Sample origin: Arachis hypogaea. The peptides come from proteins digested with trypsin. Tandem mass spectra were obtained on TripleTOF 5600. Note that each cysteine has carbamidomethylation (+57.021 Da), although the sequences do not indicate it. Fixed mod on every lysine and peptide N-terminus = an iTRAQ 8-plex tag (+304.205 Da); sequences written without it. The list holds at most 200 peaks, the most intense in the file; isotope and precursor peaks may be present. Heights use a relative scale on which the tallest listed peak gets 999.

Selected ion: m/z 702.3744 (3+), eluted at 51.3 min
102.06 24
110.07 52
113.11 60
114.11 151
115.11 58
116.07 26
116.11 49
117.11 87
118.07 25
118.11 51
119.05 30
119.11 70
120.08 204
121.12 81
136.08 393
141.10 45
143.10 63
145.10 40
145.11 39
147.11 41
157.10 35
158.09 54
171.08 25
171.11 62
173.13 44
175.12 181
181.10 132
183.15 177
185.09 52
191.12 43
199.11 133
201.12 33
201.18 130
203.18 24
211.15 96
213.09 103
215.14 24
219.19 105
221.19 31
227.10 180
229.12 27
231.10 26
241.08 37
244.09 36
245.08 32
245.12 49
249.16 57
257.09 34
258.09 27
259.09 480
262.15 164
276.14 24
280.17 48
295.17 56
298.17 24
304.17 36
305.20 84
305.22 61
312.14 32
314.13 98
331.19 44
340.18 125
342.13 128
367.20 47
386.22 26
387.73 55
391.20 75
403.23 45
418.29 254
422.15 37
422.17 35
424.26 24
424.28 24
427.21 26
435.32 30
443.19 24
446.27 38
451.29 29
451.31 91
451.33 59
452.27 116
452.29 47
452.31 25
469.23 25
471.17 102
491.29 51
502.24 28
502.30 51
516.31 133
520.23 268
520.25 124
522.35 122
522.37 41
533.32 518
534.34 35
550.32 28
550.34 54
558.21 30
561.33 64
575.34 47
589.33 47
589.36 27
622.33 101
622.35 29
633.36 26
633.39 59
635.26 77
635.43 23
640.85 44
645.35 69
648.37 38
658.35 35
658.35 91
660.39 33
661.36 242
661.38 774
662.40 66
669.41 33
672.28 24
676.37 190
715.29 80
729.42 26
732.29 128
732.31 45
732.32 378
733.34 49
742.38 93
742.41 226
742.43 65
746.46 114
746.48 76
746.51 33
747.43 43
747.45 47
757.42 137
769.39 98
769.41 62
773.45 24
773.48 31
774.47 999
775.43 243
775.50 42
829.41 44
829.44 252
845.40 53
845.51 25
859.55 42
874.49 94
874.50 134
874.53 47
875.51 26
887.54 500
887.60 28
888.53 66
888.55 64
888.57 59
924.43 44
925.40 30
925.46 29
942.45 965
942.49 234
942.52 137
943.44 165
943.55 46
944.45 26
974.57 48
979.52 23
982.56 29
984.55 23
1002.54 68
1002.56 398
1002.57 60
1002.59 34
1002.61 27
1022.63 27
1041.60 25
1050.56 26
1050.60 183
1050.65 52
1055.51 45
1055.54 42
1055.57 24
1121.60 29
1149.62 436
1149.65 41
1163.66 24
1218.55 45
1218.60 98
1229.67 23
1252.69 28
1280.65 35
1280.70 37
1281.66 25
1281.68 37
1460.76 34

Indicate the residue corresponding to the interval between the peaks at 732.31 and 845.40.
Spacing 113.09 -> leucine or isoleucine (L/I), residue mass 113.08.

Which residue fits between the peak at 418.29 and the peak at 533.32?
gap=115.03; residue=aspartate (D); residue mass=115.03

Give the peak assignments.
175.12 y1 +R, 262.15 y2 +S, 391.20 y3 +E, 520.23 y4 +E, 635.26 y5 +D, 732.31 y6 +P, 845.40 y7 +L, 942.45 y8 +P, 1055.54 y9 +I, 1218.60 y10 +Y, 418.29 b1 +L, 533.32 b2 +D, 661.38 b3 +Q, 774.47 b4 +L, 887.54 b5 +I, 1050.60 b6 +Y, 158.09 y1-17, 245.12 y2-17, 715.29 y6-17, 924.43 y8-18, 757.42 b4-17, 633.39 a3, 859.55 a5, 183.15 int(IP-28), 185.09 int(PD-28), 211.15 int(IP), 213.09 int(PD), 241.08 int(EE-18), 244.09 int(DQ), 245.08 int(DE), 259.09 int(EE), 342.13 int(PDE), 102.06 E immonium, 136.08 Y immonium, 113.11 tag reporter, 114.11 tag reporter, 115.11 tag reporter, 116.11 tag reporter, 117.11 tag reporter, 118.11 tag reporter, 119.11 tag reporter, 121.12 tag reporter, 888.55 b5 isotope

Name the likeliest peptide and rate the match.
{"LDQLIYIPLPDEESR": "99%"}
Another precursor seems to contribute: FHSVVQFMPTVSTVLSPEIVER (4+), giving 403.23 y3, 516.31 y4, 645.35 y5, 676.37 b3, 742.41 y6, 775.43 b4, 829.44 y7, 874.50 b5, 942.52 y8, 1002.56 b6, 1041.60 y9, 1229.67 y11